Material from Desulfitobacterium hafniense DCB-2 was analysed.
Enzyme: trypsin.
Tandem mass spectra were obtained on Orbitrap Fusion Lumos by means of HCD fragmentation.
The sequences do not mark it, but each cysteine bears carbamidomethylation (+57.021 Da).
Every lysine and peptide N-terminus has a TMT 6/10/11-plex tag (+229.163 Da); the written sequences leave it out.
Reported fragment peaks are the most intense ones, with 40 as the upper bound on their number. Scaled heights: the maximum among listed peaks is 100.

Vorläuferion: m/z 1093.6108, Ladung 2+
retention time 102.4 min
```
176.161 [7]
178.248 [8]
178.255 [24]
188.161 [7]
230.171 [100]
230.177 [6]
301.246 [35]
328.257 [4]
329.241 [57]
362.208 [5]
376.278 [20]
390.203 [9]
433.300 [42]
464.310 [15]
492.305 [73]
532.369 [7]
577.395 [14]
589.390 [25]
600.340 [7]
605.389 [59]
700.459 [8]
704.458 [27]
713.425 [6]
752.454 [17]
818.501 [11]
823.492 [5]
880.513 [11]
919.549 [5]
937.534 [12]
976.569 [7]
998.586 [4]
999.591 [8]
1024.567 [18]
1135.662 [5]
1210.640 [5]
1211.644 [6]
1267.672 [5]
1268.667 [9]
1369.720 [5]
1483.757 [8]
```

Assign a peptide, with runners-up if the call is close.
- VYLVNTGWSGGAYGVGK (0.99)

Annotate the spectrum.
{"230.171": "tag ion", "492.305": "b2", "605.389": "b3", "329.241": "b1", "433.300": "y2", "301.246": "a1", "704.458": "b4", "589.390": "y4", "376.278": "y1", "1024.567": "y9", "752.454": "y5", "464.310": "a2", "577.395": "a3", "937.534": "y8", "880.513": "y7", "818.501": "b5", "532.369": "y3", "976.569": "b7", "1211.644": "y10 13C", "919.549": "b6", "823.492": "y6", "1210.640": "y10", "1267.672": "y11"}